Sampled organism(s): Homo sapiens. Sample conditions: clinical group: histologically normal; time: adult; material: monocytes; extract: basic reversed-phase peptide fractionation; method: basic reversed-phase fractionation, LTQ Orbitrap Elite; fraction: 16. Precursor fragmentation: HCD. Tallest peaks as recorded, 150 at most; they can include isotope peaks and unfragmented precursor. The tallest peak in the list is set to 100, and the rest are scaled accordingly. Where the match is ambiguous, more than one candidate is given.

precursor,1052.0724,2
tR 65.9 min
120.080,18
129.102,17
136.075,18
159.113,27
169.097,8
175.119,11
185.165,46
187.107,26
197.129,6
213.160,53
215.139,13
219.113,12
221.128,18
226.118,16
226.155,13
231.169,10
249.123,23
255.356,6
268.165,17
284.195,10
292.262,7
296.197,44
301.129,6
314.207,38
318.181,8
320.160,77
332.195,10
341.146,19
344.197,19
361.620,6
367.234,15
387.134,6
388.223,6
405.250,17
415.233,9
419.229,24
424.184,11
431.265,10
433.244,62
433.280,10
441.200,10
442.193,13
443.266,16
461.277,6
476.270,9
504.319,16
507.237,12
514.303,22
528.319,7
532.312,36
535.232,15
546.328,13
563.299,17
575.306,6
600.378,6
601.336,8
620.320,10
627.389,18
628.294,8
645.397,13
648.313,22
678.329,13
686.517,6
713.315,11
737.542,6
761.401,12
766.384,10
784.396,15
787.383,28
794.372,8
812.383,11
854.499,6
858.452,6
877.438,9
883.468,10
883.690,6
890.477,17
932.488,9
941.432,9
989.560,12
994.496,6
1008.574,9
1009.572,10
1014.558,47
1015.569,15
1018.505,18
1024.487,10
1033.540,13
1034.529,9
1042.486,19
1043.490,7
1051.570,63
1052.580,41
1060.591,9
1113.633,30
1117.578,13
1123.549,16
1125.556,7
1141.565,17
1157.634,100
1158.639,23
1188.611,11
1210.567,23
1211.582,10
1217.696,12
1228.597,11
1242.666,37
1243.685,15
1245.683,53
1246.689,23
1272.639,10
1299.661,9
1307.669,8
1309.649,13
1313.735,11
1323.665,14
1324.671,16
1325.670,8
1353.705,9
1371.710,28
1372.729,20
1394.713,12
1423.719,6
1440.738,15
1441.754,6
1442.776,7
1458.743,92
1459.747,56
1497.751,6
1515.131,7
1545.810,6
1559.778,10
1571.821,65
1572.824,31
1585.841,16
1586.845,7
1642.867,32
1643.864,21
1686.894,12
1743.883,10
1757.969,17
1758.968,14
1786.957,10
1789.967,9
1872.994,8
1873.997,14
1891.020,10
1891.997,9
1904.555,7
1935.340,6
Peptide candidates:
1) VLTFALSEEVRPQDTVSVI: confident, 99%
Modified residues: none | Monoisotopic mass: 2102.1259 Da | Error: +2.0 ppm | Explained intensity: 44% | Backbone bonds with an ion: 12 of 18 | Source protein: Puromycin-sensitive aminopeptidase (NPEPPS, P55786) | Position in protein: 795-813 | Precursor neutral mass: 2102.130 Da
Fragment annotation: 231.17 -> y2 | 761.40 -> y7 | 858.45 -> y8 | 1014.56 -> y9 | 1113.63 -> y10 | 1242.67 -> y11 | 1371.71 -> y12 | 1458.74 -> y13 | 1571.82 -> y14 | 1642.87 -> y15 | 213.16 -> b2 | 314.21 -> b3 | 461.28 -> b4 | 532.31 -> b5 | 645.40 -> b6 | 1245.68 -> b11 | 1353.71 -> y12-H2O | 1440.74 -> y13-H2O | 296.20 -> b3-H2O | 443.27 -> b4-H2O | 514.30 -> b5-H2O | 627.39 -> b6-H2O | 185.17 -> a2 | 433.28 -> a4 | 504.32 -> a5 | 1217.70 -> a11 | 320.16 -> int TFA | 332.20 -> int FAL | 341.15 -> int PQD | 419.23 -> int FALS | 433.24 -> int LTFA | 442.19 -> int PQDT | 628.29 -> int PQDTVS | 120.08 -> Imm-F | 1015.57 -> y9 isotope | 1246.69 -> b11 isotope | 1459.75 -> y13 isotope | 1572.82 -> y14 isotope | 1643.86 -> y15 isotope